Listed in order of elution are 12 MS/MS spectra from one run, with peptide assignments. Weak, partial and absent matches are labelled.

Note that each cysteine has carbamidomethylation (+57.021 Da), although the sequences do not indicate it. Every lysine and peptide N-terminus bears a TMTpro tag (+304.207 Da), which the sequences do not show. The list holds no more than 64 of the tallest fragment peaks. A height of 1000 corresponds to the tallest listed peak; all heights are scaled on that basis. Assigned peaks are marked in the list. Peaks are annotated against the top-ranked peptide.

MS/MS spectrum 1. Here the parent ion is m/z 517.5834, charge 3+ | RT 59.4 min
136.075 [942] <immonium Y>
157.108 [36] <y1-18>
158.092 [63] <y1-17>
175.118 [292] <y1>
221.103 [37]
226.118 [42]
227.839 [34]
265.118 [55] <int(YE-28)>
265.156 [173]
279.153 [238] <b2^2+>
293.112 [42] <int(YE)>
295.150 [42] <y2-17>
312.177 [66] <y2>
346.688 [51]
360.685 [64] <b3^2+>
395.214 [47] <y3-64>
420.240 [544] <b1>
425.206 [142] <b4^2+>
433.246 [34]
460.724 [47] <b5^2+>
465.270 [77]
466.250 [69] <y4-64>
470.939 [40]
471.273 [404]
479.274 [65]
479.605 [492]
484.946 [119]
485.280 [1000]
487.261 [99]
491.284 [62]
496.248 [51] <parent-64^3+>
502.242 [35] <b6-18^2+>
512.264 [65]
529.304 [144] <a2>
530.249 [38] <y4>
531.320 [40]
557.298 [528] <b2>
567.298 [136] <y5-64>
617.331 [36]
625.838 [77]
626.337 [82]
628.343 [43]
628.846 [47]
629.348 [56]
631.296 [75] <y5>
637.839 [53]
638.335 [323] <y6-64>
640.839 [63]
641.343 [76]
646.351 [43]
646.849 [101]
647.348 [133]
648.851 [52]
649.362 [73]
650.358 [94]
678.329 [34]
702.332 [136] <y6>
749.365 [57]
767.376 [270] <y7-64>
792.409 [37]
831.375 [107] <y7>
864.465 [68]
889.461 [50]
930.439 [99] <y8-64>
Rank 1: DHYEATAM(+15.99)HR
Chance of being right: 99%

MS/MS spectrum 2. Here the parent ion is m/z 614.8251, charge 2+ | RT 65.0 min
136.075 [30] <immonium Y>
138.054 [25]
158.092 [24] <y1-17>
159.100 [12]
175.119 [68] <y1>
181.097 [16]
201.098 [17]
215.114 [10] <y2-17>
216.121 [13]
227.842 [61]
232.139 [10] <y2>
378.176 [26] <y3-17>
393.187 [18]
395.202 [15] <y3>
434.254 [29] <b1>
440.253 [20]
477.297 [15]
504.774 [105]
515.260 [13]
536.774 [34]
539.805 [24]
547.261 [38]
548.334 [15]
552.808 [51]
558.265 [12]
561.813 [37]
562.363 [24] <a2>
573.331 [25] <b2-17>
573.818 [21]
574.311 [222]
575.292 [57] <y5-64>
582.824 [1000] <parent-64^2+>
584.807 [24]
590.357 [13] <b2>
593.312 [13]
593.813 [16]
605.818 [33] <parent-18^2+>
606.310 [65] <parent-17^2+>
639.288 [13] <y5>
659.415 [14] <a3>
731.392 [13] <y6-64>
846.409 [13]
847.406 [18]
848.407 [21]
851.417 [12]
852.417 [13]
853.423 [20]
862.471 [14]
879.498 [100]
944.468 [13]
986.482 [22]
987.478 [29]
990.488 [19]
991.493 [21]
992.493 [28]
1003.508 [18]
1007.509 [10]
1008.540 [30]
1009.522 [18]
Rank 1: ERPM(+15.99)YGR
Chance of being right: 90%

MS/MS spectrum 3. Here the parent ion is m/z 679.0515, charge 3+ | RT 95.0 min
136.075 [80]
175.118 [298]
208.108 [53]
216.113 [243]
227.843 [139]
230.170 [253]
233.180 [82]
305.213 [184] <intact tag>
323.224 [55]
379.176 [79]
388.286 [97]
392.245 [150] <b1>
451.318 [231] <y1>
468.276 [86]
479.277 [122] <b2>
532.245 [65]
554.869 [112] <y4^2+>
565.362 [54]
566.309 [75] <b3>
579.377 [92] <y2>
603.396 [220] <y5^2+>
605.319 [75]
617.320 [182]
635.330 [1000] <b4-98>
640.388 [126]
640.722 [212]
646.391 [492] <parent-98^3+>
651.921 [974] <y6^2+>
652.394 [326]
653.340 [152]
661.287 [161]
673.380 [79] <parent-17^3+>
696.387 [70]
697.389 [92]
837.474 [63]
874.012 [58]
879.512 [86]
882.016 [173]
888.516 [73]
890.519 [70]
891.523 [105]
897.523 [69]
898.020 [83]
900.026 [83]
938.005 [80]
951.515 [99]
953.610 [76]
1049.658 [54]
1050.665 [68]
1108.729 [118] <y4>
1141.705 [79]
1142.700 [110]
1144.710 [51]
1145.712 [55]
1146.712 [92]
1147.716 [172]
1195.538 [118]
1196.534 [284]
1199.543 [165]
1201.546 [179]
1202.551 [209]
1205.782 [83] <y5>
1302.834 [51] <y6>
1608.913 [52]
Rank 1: SSSS(+79.97)PPPKQK
Chance of being right: 98%

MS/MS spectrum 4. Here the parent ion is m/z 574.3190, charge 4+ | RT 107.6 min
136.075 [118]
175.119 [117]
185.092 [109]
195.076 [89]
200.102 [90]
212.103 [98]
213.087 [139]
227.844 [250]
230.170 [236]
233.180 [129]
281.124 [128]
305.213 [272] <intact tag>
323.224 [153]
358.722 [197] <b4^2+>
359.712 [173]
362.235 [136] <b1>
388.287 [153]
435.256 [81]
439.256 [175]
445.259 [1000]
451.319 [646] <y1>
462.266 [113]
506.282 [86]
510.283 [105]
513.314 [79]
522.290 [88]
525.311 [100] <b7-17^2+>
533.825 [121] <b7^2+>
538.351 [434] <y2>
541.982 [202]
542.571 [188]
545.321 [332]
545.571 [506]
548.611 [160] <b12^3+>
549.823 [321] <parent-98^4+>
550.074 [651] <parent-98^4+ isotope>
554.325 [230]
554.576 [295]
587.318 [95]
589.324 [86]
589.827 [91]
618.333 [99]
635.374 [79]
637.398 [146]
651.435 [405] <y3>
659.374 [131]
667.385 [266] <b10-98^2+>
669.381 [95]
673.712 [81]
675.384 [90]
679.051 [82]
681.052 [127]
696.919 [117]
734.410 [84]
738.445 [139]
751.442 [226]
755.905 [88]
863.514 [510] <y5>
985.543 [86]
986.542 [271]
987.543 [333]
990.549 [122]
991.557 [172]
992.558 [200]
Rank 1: GPTRPPRPST(+79.97)PDLSK
Chance of being right: 60%
Alternative assignments: GPTRPPRPS(+79.97)TPDLSK (40%)
The peaks do not settle the modification site.

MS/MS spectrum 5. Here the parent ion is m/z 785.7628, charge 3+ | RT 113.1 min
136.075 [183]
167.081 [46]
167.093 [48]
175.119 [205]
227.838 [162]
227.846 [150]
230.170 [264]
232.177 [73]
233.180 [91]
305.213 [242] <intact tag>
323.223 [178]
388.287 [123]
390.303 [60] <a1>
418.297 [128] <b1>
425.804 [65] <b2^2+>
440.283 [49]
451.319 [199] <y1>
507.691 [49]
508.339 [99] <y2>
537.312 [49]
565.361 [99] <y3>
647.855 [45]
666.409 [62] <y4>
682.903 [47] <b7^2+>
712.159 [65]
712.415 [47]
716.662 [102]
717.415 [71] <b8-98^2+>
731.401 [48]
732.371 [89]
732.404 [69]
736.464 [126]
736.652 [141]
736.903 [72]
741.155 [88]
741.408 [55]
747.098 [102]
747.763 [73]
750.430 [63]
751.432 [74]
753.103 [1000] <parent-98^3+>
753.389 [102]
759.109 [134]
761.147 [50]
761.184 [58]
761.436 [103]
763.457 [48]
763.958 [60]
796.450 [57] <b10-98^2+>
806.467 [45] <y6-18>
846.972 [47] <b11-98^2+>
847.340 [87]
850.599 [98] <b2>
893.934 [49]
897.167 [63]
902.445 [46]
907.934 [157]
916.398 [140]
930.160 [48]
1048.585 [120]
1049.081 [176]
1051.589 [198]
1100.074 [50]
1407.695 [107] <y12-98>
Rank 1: IKPENSSS(+79.97)ASTGGK
Chance of being right: 45%
Alternative assignments: IKPENSSSAS(+79.97)TGGK (40%); IKPENSS(+79.97)SASTGGK (5%)
The peaks do not settle the modification site.

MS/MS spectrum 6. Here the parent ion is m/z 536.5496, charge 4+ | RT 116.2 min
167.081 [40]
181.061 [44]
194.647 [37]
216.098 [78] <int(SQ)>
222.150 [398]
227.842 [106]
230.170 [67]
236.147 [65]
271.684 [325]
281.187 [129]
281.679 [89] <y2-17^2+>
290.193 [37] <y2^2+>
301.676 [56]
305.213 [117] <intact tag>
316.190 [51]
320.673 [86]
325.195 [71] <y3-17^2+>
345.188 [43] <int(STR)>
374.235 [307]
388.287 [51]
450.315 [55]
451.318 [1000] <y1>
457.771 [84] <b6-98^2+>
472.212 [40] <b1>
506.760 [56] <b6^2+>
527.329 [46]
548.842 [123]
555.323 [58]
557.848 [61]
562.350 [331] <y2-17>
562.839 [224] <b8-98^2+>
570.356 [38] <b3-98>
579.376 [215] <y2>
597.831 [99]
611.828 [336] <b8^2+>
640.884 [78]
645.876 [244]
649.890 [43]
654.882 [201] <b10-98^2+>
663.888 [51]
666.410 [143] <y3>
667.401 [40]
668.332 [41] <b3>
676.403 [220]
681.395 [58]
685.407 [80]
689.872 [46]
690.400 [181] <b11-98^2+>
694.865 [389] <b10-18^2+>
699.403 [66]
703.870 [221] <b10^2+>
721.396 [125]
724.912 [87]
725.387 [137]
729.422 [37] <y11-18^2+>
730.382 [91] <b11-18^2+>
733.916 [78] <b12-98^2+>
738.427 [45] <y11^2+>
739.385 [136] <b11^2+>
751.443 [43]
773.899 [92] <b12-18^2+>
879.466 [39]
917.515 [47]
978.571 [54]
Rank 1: S(+79.97)PVSTRPLPSASQK
Chance of being right: 99%

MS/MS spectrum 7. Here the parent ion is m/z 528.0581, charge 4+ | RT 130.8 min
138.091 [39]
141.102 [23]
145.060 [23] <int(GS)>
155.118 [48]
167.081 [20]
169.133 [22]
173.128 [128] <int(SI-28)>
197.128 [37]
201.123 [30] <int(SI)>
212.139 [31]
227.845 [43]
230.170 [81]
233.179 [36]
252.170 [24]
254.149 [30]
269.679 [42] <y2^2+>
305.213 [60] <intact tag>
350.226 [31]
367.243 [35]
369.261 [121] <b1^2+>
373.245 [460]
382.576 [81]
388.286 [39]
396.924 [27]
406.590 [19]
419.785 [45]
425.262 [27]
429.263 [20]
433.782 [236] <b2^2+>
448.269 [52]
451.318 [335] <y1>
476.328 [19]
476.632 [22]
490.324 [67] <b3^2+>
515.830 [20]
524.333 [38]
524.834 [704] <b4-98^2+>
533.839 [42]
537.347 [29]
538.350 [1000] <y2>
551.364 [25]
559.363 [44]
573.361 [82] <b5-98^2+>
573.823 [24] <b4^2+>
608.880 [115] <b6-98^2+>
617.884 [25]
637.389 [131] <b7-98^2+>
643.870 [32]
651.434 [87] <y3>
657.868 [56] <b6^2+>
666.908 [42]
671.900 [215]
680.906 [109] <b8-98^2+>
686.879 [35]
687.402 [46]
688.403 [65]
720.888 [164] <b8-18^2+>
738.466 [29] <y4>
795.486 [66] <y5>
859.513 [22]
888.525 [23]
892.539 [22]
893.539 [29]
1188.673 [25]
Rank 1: KELS(+79.97)PAGSISK
Chance of being right: 99%

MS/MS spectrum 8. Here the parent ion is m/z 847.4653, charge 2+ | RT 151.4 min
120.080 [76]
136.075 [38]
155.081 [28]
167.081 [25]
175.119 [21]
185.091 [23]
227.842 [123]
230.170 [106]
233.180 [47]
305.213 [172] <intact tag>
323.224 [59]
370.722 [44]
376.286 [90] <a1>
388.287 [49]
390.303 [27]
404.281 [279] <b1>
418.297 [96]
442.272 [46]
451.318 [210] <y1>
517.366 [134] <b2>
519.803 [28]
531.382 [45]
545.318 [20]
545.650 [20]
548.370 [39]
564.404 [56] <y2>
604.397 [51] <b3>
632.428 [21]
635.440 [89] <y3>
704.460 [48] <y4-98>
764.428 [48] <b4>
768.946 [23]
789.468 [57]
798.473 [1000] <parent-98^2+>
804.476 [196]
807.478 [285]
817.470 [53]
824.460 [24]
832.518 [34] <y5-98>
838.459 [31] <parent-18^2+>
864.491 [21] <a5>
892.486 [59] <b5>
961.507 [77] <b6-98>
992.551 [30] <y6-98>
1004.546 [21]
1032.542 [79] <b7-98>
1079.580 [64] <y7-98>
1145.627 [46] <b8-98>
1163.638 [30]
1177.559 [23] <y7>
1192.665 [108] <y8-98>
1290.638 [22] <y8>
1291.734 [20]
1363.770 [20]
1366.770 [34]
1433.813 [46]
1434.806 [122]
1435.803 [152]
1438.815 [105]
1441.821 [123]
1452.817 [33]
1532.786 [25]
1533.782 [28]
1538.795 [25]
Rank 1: VLSCQS(+79.97)ALK
Chance of being right: 99%

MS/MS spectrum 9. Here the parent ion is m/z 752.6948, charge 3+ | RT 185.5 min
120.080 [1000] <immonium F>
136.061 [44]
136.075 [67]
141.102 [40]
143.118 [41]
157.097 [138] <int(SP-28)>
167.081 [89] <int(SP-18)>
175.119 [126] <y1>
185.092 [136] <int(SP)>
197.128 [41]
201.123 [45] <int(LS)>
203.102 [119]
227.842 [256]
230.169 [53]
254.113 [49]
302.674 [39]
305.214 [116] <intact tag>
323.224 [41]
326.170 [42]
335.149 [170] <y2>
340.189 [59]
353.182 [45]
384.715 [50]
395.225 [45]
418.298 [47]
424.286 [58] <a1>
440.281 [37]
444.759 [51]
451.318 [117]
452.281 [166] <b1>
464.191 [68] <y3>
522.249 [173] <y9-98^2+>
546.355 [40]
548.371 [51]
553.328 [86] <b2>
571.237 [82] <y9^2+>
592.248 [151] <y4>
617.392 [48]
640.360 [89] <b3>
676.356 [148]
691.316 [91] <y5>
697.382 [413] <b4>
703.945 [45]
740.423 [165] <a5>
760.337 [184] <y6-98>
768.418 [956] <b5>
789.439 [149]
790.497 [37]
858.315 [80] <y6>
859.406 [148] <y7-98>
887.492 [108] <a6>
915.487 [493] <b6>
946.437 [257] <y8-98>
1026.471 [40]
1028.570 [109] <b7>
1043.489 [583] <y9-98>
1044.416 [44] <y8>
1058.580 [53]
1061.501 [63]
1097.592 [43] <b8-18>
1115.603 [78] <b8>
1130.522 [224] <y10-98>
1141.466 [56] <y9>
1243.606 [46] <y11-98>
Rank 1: FTSGAFLSPSVS(+79.97)VQECR
Chance of being right: 99%

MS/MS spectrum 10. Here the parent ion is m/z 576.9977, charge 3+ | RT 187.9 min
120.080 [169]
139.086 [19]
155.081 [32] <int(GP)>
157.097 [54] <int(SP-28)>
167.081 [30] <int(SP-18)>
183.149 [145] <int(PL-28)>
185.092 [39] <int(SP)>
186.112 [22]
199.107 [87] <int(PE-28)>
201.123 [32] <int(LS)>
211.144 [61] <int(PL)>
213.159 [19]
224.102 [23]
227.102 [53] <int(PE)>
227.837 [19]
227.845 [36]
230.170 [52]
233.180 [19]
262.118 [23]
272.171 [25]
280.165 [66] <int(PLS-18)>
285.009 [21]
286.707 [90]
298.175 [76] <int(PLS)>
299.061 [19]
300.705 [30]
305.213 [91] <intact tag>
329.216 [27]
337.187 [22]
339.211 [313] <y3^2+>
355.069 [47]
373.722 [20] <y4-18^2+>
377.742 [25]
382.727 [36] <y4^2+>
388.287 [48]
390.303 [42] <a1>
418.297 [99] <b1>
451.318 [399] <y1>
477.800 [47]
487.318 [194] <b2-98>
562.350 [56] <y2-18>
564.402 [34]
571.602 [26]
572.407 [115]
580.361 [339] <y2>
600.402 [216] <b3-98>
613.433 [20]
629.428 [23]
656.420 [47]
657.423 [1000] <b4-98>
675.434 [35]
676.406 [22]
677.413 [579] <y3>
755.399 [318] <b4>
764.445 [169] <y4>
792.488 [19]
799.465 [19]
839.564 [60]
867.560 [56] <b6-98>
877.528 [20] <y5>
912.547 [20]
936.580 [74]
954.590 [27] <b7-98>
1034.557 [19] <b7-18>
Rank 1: LS(+79.97)LGPLSPEK
Chance of being right: 99%

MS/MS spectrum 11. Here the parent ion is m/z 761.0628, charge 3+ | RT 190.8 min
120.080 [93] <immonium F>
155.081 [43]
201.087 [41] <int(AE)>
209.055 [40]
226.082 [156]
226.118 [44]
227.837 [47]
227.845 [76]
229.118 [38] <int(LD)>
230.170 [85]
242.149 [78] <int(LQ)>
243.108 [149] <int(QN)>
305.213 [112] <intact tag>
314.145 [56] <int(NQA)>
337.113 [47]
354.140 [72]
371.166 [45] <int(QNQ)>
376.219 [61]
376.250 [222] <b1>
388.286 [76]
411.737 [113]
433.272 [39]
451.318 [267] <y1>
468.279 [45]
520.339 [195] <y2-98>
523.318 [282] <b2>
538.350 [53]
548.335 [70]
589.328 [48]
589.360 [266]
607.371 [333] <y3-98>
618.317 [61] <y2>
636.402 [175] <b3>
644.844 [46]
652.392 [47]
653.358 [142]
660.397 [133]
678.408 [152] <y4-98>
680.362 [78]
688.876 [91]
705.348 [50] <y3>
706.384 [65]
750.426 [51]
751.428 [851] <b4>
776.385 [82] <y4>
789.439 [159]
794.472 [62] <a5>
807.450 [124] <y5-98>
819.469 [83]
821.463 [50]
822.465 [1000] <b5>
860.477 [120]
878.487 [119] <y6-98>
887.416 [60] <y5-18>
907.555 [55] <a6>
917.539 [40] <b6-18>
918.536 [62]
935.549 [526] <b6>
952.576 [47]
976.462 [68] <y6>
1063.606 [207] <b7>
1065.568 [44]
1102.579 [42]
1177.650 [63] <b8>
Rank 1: AFLDALQNQAEASS(+79.97)K
Chance of being right: 85%
Alternative assignments: AFLDALQNQAEAS(+79.97)SK (15%)
The peaks do not settle the modification site.

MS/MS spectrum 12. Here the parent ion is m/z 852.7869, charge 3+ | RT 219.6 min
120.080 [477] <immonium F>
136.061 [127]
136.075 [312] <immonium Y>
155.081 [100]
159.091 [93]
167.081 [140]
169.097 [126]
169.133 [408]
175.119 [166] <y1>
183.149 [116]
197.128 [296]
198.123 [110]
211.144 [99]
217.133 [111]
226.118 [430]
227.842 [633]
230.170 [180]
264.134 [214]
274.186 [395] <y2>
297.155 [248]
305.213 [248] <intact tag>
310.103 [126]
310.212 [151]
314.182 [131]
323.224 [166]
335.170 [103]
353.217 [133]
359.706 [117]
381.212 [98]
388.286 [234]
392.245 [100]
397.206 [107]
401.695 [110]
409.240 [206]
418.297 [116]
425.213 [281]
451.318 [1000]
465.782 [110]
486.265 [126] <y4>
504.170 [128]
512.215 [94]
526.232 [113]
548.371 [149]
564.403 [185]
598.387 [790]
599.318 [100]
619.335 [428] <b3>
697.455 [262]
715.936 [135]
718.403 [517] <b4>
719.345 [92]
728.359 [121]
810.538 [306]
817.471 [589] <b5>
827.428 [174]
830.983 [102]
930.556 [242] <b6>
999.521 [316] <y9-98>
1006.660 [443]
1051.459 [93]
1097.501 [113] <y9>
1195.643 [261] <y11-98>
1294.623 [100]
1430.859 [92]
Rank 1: QADVVLLGYPVPFSLS(+79.97)PDVR
Chance of being right: 75%
Alternative assignments: QADVVLLGYPVPFS(+79.97)LSPDVR (10%)
The peaks do not settle the modification site.

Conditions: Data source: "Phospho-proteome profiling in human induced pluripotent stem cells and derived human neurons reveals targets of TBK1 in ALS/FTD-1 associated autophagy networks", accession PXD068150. Biological source: Homo sapiens. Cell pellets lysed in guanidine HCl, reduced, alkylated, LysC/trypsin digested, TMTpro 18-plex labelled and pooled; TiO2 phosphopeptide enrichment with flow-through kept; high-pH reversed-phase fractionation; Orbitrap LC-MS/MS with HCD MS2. Experimental condition: method: TMTpro 18-plex, Orbitrap HCD MS2. Peptides were produced with trypsin as the protease. Fragmentation type: HCD.